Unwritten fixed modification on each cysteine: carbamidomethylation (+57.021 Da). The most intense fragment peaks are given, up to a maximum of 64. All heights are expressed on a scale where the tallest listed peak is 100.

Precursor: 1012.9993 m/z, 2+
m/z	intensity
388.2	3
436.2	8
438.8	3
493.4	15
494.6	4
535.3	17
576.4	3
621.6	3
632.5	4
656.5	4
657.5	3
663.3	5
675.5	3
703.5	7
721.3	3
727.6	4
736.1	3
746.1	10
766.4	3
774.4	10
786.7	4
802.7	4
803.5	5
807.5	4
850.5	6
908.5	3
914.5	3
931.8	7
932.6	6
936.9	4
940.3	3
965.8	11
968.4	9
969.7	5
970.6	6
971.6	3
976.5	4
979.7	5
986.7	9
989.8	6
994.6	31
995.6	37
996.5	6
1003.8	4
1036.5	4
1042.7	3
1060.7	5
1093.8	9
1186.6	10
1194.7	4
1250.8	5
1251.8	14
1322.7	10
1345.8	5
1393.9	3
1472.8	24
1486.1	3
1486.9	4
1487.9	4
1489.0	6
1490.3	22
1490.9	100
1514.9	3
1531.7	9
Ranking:
1) FCQVPAAGTGAGTGSSGPGLAR[+6.0201] [0.99]
Theoretical neutral mass: 2023.9841 Da
Error: -0.0 ppm
Intensity explained: 49%
Cleavages seen: 12 of 21
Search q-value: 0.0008
Observed mass: 2023.984 Da
Peak identities:
576.4 → y6
807.5 → y9 +GSS
908.5 → y10 +T
965.8 → y11 +G
1036.5 → y12 +A
1093.8 → y13 +G
1194.7 → y14 +T
1251.8 → y15 +G
1322.7 → y16 +A
1393.9 → y17 +A
1490.9 → y18 +P
746.1 → y18^2
436.2 → b3 +FCQ
535.3 → b4 +V
632.5 → b5 +P
703.5 → b6 +A
774.4 → b7 +A
1060.7 → b11
1472.8 → y18-H2O
914.5 → b9-H2O
1042.7 → b11-H2O
1345.8 → b15-NH3
675.5 → a6
803.5 → a8

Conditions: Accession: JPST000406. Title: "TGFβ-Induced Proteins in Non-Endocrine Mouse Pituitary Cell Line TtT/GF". Taxon: Mus musculus. TtT/GF cells SILAC-labelled (light Arg/Lys vs 13C6 Arg/Lys); vehicle (light) mixed with TGFβ or SB431542 (heavy) samples; proteins fractionated into about 24 fractions; LC-MS/MS on LTQ Orbitrap. Sample details: strain: TtT/GF; material: cultured cells; silac mix: vehicle (light) and SB431542 TGFβ receptor I inhibitor (heavy); fraction: fraction 20. The proteins were cleaved with trypsin. MS instrument: LTQ Orbitrap. Low-resolution MS/MS; allow 0.5 m/z on fragment masses.